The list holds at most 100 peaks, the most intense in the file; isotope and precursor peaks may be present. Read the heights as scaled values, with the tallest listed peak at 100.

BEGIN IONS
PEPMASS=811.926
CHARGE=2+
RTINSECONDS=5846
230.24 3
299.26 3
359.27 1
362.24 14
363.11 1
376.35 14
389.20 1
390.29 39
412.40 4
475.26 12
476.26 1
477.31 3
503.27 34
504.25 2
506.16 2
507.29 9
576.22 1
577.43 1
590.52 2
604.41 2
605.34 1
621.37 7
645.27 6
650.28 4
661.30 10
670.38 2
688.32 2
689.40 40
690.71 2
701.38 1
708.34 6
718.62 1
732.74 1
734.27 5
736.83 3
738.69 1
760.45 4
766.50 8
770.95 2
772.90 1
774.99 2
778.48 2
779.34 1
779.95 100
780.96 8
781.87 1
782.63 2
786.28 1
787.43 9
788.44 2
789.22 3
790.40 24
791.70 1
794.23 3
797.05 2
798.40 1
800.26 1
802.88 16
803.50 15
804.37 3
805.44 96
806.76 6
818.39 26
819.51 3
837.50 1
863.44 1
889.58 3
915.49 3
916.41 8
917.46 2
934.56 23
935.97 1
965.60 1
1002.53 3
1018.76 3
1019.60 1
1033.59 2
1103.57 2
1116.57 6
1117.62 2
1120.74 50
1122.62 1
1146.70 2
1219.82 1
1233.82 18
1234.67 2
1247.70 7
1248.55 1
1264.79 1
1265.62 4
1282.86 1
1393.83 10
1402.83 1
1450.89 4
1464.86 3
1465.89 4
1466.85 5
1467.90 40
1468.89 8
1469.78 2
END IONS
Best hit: [TMT6plex]-C[Carbamidomethyl]IWEPSNMK[TMT6plex], 0.99
Molecular formula: C66[13C]8H117N15[15N]2O19S2; Matched intensity: 59%; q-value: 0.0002; Protein: T-complex protein 1 subunit eta (PAPYR_10108, A0ABQ8U6R9); Protein positions: 469-477; Order not shown by the fragments: none
Peak identities: 805.44 is y5, 1120.74 is y7, 689.40 is b3, 390.29 is b1, 503.27 is b2, 818.39 is b4, 790.40 is a4, 934.56 is y6, 1233.82 is y8, 802.88 is prec-H2O^2+, 362.24 is a1, 376.35 is y1, 475.26 is a2, 661.30 is a3, 507.29 is y2, 787.43 is y5-H2O, 916.41 is y6-H2O, 1247.70 is b8, 621.37 is y3, 1116.57 is b7, 708.34 is y4, 1002.53 is b6, 819.51 is b4 iso1, 915.49 is b5, 1234.67 is y8 iso1, 1117.62 is b7 iso1, 917.46 is y6-H2O iso1, 504.25 is b2 iso1, 1248.55 is b8 iso1

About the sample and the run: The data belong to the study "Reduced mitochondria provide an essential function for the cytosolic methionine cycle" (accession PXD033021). The sample was sourced from Paratrimastix pyriformis. Sample details: material: cells; tmt channels: differential centrifugation subcellular fractions (LOPIT). Proteolysis was carried out with trypsin. The instrument in this experiment was Orbitrap Fusion; ions were fragmented by CID. Low-resolution MS/MS; allow 0.5 m/z on fragment masses.